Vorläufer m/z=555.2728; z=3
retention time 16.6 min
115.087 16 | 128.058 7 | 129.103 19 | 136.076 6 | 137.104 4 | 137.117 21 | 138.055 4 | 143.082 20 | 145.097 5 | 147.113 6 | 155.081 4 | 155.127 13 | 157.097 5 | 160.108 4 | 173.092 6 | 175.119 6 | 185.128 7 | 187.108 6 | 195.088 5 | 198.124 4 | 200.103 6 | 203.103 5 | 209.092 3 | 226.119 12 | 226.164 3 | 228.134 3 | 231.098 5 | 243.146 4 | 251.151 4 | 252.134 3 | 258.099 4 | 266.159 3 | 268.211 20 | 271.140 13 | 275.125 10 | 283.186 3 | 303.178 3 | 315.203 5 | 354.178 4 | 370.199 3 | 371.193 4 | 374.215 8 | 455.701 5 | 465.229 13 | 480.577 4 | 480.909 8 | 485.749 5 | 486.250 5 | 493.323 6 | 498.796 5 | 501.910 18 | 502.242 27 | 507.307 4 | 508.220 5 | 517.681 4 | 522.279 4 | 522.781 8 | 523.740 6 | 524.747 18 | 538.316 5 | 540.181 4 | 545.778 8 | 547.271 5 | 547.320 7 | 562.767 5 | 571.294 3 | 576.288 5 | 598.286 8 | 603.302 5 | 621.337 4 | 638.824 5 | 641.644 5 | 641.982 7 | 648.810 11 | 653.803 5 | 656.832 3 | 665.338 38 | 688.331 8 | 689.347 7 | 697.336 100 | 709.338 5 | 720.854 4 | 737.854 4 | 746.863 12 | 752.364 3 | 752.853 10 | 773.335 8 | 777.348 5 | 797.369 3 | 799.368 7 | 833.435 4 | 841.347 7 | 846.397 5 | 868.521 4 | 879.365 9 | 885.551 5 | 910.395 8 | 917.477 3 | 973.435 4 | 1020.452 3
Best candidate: AAQPTATIHHM[Oxidation]DAQR
ID confidence: confident
Modifications: oxidation on M11; Precursor error: +4.2 ppm; Bond coverage: 10 of 14; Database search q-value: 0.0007; Organism: Drosophila melanogaster; Observed mass: 1662.797 Da; Order taken from the database: T7-I8, H10-D12
Fragment matches: 697.336 is y12^2+, 665.338 is y12-64^2+, 143.082 is b2, 115.087 is a2, 271.140 is b3, 465.229 is y12^3+, 648.810 is y11^2+, 752.853 is y13-17^2+, 598.286 is y10^2+, 688.331 is y12-18^2+, 374.215 is y3, 773.335 is y6, 910.395 is y7, 175.119 is y1, 455.701 is y7^2+, 846.397 is y7-64, 562.767 is y9^2+, 709.338 is y6-64, 243.146 is a3, 371.193 is internal-PTAT, 621.337 is internal-PTATIH, 752.364 is y13-18^2+, 303.178 is y2

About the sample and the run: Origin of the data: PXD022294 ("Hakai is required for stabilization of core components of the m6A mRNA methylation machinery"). The origin of the sample is Drosophila melanogaster. Conditions of this sample: strain: S2R+; material: cells; silac mix: Hakai knockdown (heavy) vs lacZ control knockdown (light), forward. Digested with trypsin. The fragmentation method was HCD, and the measurements were made on Q Exactive Plus.